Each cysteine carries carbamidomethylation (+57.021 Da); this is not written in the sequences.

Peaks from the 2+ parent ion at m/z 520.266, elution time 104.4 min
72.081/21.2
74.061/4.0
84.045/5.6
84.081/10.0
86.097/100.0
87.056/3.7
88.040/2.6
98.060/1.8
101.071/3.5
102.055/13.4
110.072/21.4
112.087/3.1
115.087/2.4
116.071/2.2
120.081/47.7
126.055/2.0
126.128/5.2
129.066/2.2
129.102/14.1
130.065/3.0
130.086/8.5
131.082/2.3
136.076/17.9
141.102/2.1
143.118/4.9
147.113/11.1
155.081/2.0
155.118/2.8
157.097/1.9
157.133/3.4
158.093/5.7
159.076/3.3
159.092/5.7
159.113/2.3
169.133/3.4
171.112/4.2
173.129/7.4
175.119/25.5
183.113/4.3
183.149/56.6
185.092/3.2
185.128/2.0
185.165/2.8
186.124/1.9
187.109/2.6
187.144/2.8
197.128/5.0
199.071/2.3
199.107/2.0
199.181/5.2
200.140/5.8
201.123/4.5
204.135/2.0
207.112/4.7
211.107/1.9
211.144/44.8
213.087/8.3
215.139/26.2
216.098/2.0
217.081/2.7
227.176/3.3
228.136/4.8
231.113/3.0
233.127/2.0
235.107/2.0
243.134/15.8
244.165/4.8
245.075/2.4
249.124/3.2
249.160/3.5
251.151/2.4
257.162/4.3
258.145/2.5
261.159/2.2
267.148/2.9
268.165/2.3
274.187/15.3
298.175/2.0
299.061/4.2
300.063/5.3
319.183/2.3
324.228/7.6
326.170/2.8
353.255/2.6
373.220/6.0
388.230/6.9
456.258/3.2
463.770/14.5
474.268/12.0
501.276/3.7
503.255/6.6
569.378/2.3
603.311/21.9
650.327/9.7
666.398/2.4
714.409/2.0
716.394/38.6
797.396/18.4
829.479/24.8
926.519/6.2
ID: LEFFDNVR 99%
Modified residues: none; Theoretical neutral mass: 1038.5134 Da; Explained intensity: 39%; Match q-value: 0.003; Protein: DH domain-containing protein (rhgf-3, A0A0K3AQN0); Residues: 1271-1278; Protein's organism: Caenorhabditis elegans; Order not fixed by the main ion series: L1-E2
Fragment matches: 175.119 -> y1 | 274.187 -> y2 | 388.230 -> y3 | 503.255 -> y4 | 650.327 -> y5 | 797.396 -> y6 | 243.134 -> b2 | 158.093 -> y1-NH3 | 257.162 -> y2-NH3 | 215.139 -> a2 | 72.081 -> immonium V | 84.045 -> immonium E-H2O | 86.097 -> immonium L/I | 87.056 -> immonium N | 88.040 -> immonium D | 102.055 -> immonium E | 112.087 -> immonium R-NH3 | 120.081 -> immonium F

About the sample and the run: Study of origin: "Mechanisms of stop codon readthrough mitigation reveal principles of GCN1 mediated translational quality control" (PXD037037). Species listed for the study: Caenorhabditis elegans and Homo sapiens. The peptides result from digestion with trypsin. MS instrument: Q Exactive HF | fragmentation: HCD.